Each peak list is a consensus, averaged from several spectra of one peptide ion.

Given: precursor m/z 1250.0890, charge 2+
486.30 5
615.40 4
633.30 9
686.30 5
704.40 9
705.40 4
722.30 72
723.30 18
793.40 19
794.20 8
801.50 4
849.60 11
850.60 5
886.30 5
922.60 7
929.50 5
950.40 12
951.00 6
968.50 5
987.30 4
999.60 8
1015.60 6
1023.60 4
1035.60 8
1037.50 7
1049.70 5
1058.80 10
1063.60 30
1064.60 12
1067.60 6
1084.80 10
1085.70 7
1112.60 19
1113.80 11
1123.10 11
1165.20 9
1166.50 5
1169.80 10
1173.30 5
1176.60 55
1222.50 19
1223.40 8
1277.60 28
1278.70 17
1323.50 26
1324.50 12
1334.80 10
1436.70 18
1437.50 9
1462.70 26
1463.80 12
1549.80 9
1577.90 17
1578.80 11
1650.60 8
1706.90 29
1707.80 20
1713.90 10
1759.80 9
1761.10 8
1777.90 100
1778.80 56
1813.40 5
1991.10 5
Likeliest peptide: RLM[+15.9949]APTYTLLTGQDEAPDGSEFA - firm
Chemical formula: C108H167N27O39S
Monoisotopic mass: 2498.1635 Da
Matched intensity: 77%
Bond coverage: 12 of 22
Protein's organism: Schizosaccharomyces pombe
Peak annotations:
686.30,b6
704.40,y7-H2O
705.40,y7-H2O isotope
722.30,y7
723.30,y7 isotope
793.40,y8
849.60,b7
850.60,b7 isotope
950.40,b8
1035.60,a9
1037.50,y10
1063.60,b9
1064.60,b9 isotope
1067.60,b20 2+
1176.60,b10
1222.50,y12
1223.40,y12 isotope
1277.60,b11
1278.70,b11 isotope
1323.50,y13
1324.50,y13 isotope
1334.80,b12
1436.70,y14
1437.50,y14 isotope
1462.70,b13
1463.80,b13 isotope
1549.80,y15
1577.90,b14
1578.80,b14 isotope
1650.60,y16
1706.90,b15
1707.80,b15 isotope
1759.80,b16-H2O
1777.90,b16
1778.80,b16 isotope

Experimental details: The specimen is from Schizosaccharomyces pombe. Frag. method: CID. Fragment tolerance: 0.5 m/z.